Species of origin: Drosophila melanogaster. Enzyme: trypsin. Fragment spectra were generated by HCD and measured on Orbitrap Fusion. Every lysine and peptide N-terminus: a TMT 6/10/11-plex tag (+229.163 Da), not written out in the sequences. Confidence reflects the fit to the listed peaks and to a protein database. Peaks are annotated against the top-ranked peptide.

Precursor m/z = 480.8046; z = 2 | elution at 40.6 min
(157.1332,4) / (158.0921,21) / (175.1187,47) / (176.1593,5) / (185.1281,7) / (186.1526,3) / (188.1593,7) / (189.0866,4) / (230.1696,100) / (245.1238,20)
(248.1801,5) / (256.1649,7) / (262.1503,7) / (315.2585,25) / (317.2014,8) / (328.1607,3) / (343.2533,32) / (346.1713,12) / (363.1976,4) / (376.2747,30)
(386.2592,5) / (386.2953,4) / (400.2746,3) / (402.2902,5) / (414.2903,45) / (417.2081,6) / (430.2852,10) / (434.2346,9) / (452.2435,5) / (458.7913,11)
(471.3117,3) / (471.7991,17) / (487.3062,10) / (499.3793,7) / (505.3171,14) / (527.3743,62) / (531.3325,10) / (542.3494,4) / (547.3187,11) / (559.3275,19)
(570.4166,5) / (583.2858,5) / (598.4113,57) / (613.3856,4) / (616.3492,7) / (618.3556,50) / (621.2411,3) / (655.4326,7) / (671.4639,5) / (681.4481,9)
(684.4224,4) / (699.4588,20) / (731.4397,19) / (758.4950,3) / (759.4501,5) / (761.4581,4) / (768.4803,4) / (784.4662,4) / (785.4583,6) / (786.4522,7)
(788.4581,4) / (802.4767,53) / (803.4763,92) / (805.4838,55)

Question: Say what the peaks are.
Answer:
mz,ion
175.12,y1
262.15,y2
363.20,y3
434.23,y4
547.32,y5
618.36,y6
343.25,b1
414.29,b2
527.37,b3
598.41,b4
699.46,b5
158.09,y1-NH3
245.12,y2-NH3
346.17,y3-NH3
417.21,y4-NH3
681.45,b5-H2O
768.48,b6-H2O
315.26,a1
386.30,a2
499.38,a3
570.42,a4
671.46,a5
471.80,precursor-H2O++
157.13,int. AL-CO
185.13,int. AL
189.09,int. TS
256.16,int. ALA
230.17,cleaved tag

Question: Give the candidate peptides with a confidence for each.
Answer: IALATSR
How sure: 0.99
Runners-up: none close